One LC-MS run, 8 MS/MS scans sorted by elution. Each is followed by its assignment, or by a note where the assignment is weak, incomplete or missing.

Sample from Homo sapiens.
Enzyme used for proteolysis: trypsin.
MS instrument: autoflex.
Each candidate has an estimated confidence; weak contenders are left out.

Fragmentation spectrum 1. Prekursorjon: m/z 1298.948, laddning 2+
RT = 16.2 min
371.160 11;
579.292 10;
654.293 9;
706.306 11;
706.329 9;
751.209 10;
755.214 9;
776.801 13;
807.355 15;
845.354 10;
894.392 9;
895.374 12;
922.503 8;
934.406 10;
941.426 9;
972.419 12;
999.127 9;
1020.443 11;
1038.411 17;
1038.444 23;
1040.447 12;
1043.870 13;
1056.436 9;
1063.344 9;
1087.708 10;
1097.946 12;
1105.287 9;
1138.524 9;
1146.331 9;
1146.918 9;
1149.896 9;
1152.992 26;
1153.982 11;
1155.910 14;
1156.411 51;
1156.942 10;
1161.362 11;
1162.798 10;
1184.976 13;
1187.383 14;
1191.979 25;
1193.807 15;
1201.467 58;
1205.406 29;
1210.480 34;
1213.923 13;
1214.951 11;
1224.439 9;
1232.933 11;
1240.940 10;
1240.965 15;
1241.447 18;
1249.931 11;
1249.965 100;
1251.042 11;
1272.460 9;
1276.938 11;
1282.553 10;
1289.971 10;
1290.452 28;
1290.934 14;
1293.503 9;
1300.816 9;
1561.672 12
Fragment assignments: 807.355 y8 | 894.392 y9 +S | 1038.444 y11 +GS | 1561.672 y15 | 1020.443 y11-H2O | 1155.910 y22-H2O 2+ | 1156.411 y22-NH3 2+ | 1146.331 b10-H2O | 1249.965 p-H3PO4 2+ | 1289.971 p-H2O 2+ | 1290.452 p-NH3 2+
ID: S(ph)TPESGDS(ph)DKES(ph)VGSSSTSNEGGR (unlikely); S(ph)T(ph)PESGDSDKES(ph)VGSSSTSNEGGR (unlikely); S(ph)TPES(ph)GDSDKES(ph)VGSSSTSNEGGR (unlikely); S(ph)T(ph)PESGDS(ph)DKESVGSSSTSNEGGR (unlikely)

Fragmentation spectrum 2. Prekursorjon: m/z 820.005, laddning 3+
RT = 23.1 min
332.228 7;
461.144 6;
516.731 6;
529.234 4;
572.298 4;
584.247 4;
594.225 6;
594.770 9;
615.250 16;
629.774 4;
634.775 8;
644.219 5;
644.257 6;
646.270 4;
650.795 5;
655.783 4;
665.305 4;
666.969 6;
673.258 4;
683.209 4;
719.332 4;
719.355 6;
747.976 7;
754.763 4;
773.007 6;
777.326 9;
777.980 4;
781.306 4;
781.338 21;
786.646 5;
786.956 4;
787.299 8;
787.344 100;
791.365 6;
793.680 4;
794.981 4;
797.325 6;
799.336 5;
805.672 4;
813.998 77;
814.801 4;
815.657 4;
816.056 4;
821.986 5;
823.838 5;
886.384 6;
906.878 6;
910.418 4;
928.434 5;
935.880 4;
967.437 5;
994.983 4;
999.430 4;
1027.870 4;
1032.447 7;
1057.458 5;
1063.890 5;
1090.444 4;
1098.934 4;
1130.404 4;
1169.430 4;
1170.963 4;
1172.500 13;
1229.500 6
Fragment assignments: 516.731 y8 2+ | 629.774 y10 2+ +PE | 1032.447 b10 | 886.384 y7-NH3 | 813.998 p-NH3 3+
ID: SPSEC(cam)SLIASS(ph)PEENWPAC(cam)QK selected as M+1 (unlikely); SPSEC(cam)SLIAS(ph)SPEENWPAC(cam)QK selected as M+1 (unlikely); SFSELPSC(cam)DGNES(ph)WAYRSGTK (unlikely)

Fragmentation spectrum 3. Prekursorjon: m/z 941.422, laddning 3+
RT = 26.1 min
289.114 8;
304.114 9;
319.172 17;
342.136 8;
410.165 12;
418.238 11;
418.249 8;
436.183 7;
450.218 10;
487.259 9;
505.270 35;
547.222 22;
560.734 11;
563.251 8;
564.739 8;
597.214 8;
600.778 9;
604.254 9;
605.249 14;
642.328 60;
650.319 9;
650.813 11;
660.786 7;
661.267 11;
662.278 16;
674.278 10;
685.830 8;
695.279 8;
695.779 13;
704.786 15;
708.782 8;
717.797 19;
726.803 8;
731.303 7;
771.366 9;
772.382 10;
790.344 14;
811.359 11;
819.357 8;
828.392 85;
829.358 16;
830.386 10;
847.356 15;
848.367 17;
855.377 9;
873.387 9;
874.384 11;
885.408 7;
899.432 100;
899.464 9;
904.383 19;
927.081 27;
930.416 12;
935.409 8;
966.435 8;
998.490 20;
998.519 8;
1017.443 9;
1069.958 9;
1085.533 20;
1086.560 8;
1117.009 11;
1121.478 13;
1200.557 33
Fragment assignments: 319.172 y3 +SGR | 418.238 y4 +V | 505.270 y5 +S | 642.328 y6 +H | 771.366 y7 +E | 828.392 y8 +G | 899.432 y9 +A | 450.218 y9 2+ | 998.490 y10 +V | 1085.533 y11 +S | 1200.557 y12 +D | 600.778 y12 2+ | 650.319 y13 2+ +V | 685.830 y14 2+ +A | 966.435 y21 2+ | 726.803 b17 2+ | 487.259 y5-H2O | 811.359 y8-NH3 | 885.408 y19-H2O 2+ | 436.183 b5-H2O | 873.387 b10-H2O | 930.416 b11-H2O | 1017.443 b12-H2O | 674.278 b16-H2O 2+ | 717.797 b17-H2O 2+ | 935.409 p-H2O 3+ | 289.114 internal SGGS | 304.114 internal SES
ID: TS(-h2o)PADHGGSVGSESGGSAVDSVAGEHSVSGR (unlikely); TSPADHGGS(-h2o)VGSESGGSAVDSVAGEHSVSGR (unlikely); T(-h2o)SPADHGGSVGSESGGSAVDSVAGEHSVSGR (unlikely)

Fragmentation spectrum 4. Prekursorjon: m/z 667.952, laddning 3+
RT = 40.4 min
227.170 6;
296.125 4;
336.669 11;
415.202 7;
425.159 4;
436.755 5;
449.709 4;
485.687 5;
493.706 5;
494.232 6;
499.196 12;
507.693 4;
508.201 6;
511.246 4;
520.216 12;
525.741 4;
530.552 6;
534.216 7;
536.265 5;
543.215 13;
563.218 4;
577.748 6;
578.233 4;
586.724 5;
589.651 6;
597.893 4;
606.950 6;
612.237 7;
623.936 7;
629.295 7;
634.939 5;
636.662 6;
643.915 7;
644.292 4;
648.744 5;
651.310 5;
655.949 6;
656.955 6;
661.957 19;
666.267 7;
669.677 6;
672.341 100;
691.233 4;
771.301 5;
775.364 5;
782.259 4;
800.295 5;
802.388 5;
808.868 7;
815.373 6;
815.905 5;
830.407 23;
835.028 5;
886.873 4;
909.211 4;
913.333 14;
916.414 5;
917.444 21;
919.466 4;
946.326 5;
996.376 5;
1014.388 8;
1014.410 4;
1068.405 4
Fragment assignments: 672.341 y5 | 336.669 y5 2+ | 830.407 y7 +SA | 917.444 y8 +S | 913.333 b8 | 1014.388 b9 +T | 536.265 y10-H2O 2+ | 886.873 y16-H2O 2+ | 782.259 b7-NH3 | 815.373 b8-H3PO4 | 916.414 b9-H3PO4 | 996.376 b9-H2O | 1068.405 b10-NH3 | 661.957 p-H2O 3+
ID: PNPPS(ph)PENTASSAPVDWR (probable)
Molecular formula: C83H125N24O32P | Monoisotopic mass: 2000.8629 Da | Species: Homo sapiens | Residues the ladder does not order: P1-N8, S12-A13, P14-R18

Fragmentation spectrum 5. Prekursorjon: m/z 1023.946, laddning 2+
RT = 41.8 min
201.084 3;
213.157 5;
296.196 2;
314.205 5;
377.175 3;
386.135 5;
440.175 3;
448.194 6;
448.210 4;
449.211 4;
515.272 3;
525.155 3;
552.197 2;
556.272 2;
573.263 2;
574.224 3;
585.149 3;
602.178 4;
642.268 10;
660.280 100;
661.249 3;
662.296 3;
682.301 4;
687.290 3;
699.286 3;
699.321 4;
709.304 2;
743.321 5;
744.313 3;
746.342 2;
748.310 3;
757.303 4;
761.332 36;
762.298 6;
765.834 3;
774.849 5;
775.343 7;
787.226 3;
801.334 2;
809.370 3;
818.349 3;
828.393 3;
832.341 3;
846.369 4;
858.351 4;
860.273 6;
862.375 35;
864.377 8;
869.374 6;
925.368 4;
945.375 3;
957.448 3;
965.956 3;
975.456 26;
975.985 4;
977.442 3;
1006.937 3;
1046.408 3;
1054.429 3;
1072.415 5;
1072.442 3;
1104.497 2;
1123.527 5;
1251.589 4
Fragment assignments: 448.210 y4 | 660.280 y6 +PD | 761.332 y7 +T | 862.375 y8 +T | 975.456 y9 +L | 213.157 b2 +LV | 314.205 b3 +T | 925.368 b8 | 1072.442 b9 +F | 642.268 y6-H2O | 743.321 y7-H2O | 744.313 y7-NH3 | 957.448 y9-H2O | 774.849 y14-H3PO4 2+ | 818.349 y15-H3PO4 2+ | 858.351 y15-H2O 2+ | 296.196 b3-H2O | 699.321 b7-H3PO4 | 1054.429 b9-H2O
ID: LVTSNS(ph)DQFLTTPDGDEK (probable)
Molecular formula: C83H132N21O37P | Monoisotopic mass: 2045.8831 Da | Species: Homo sapiens | Cleavage: one end was not made by the enzyme | Residues the ladder does not order: L1-V2, S4-Q8, P13-D14, G15-K18

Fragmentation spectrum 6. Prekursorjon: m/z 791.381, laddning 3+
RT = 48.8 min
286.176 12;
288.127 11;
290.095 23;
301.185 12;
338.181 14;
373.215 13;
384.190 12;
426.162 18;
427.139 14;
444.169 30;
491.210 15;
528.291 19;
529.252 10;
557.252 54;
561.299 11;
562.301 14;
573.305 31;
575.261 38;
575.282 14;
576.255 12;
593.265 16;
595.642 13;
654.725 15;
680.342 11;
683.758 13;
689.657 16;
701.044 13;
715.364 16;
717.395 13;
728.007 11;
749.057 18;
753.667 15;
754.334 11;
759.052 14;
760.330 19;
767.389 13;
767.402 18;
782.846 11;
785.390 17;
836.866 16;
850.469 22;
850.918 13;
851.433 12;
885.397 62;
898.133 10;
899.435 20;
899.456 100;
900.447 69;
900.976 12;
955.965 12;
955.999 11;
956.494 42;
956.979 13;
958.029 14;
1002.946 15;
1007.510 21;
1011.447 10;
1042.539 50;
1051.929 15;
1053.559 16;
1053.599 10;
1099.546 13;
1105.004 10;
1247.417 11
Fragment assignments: 573.305 y5 | 715.364 y13 2+ | 850.918 y15 2+ +DR | 899.456 y16 2+ +P | 955.999 y17 2+ +L | 1099.546 y20 2+ +DAT | 290.095 b3 +SSD | 575.261 b6 +ATL | 900.447 b17 2+ | 561.299 y11-H3PO4 2+ | 850.469 y16-H3PO4 2+ | 444.169 b5-H2O | 557.252 b6-H2O | 851.433 b17-H3PO4 2+ | 1105.004 b21-NH3 2+ | 785.390 p-H2O 3+ | 286.176 internal ATL
ID: SSDATLPDRPLS(ph)PPLTAPPTMK (possible); SSDATLPDRPLSPPLT(ph)APPTMK (unlikely)

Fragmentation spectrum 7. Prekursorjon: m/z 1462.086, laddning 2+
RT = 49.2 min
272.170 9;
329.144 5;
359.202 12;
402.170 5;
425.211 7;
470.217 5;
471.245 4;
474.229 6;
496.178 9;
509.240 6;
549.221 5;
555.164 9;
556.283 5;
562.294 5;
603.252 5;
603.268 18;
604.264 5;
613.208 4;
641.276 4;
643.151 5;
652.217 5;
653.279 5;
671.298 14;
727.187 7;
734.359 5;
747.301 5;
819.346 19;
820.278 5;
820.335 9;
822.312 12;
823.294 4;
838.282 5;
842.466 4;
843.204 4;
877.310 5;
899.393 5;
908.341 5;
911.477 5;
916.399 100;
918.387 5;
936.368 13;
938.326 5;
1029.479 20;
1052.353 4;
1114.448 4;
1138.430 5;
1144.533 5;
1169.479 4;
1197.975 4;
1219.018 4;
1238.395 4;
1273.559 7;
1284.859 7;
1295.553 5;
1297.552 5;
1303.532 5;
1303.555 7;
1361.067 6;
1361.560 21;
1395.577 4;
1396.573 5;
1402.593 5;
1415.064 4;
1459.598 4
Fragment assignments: 272.170 y2 +PR | 359.202 y3 +S | 474.229 y4 +D | 603.268 y5 +E | 819.346 y7 +SE | 916.399 y8 +P | 1029.479 y9 +L | 1144.533 y10 +D | 1273.559 y11 +E | 1402.593 y12 +E | 1459.598 y13 +G | 1361.067 y26 2+ | 470.217 b5 | 671.298 b8 +GGS | 838.282 b9 +S(ph) | 1303.532 y25-H2O 2+ | 1395.577 y27-H2O 2+ | 509.240 b6-H2O | 653.279 b8-H2O | 820.278 b9-H2O | 877.310 b10-H2O | 641.276 internal PLGEED
ID: DSPLGGGSS(ph)GEDDPLGEEDLPSEEDSPR (possible); DS(ph)PLGGGSSGEDDPLGEEDLPSEEDSPR (unlikely); DSPLGGGS(ph)SGEDDPLGEEDLPSEEDSPR (unlikely)
Species: Homo sapiens

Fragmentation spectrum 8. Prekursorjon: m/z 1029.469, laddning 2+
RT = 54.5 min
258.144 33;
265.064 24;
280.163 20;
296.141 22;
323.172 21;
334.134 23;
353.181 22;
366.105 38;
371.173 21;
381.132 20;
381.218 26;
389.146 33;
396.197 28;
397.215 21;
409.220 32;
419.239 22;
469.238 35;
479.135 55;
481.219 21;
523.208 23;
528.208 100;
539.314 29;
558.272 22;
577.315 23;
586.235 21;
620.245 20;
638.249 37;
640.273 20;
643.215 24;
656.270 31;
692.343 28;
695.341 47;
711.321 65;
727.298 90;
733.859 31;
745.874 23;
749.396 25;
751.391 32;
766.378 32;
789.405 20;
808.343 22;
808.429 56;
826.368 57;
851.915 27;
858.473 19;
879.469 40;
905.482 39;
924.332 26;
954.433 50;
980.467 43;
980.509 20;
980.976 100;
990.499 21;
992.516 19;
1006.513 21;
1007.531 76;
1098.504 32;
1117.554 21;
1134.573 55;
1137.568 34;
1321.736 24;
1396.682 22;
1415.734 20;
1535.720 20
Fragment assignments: 258.144 y3 +PAA | 539.314 y6 +LPA | 905.482 y10 | 1006.513 y11 +T | 1134.573 y12 +Q | 366.105 b3 +S(ph)PT | 924.332 b8 | 1117.554 y12-NH3 | 1415.734 y15-NH3 | 479.135 b4-H2O | 528.208 b5-H3PO4 | 656.270 b6-H3PO4 | 727.298 b7-H3PO4 | 826.368 b8-H3PO4 | 954.433 b9-H3PO4 | 711.321 b14-H3PO4 2+ | 808.343 b15-NH3 2+ | 851.915 b17-H3PO4 2+ | 980.467 p-H3PO4 2+ | 389.146 internal MEQ | 409.220 internal SAHL | 419.239 internal AHLP | 980.976 p-H3PO4 2+ isotope
ID: S(ph)PTMEQAVQTASAHLPAPAA (probable)
Molecular formula: C84H137N24O32PS | Monoisotopic mass: 2056.9289 Da | Species: Homo sapiens | Cleavage: one end was not made by the enzyme | Residues the ladder does not order: S1-T3, M4-V8, A11-H14, L15-A17, P18-A20